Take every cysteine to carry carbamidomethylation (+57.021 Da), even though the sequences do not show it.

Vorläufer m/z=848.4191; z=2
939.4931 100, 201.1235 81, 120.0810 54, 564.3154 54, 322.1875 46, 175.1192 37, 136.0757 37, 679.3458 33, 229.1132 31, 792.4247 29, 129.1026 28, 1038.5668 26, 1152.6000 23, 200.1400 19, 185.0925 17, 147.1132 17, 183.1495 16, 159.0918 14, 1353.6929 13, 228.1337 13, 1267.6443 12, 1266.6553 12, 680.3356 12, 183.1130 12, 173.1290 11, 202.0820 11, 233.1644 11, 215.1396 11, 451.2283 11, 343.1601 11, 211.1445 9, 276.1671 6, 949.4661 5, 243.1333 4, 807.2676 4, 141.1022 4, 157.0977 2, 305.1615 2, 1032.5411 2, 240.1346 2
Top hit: DLNSNNVFLDLEFR, high
PTMs: none | Monoisotopic mass: 1694.8264 Da | Precursor mass error: -1.6 ppm | Intensity explained: 70% | Bonds covered: 11 of 13 | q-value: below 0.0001 | Measured neutral mass: 1694.824 Da
Annotated peaks:
  120.0810 Imm-F
  175.1192 y1
  200.1400 internal-LN-28
  201.1235 a2
  202.0820 internal-NS
  215.1396 internal-LE-28
  228.1337 internal-LN
  243.1333 internal-LE
  305.1615 y2-17
  322.1875 y2
  343.1601 b3
  451.2283 y3
  564.3154 y4
  679.3458 y5
  792.4247 y6
  939.4931 y7
  1038.5668 y8
  1152.6000 y9
  1266.6553 y10
  1353.6929 y11

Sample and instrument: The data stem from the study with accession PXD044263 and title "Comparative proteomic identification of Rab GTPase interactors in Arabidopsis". The biological source of the sample is Arabidopsis thaliana. Experimental condition: strain: Col-0; material: roots; treatment: naphthyl acetic acid; dose: 5 µM; time: 3 days after treatment (17 days growth); medium: 0.3x Murashige and Skoog, 1% sucrose, liquid; extract: anti-GFP co-immunoprecipitation of crosslinked microsomes. Proteolysis: trypsin. Tandem mass spectra were obtained on Q Exactive.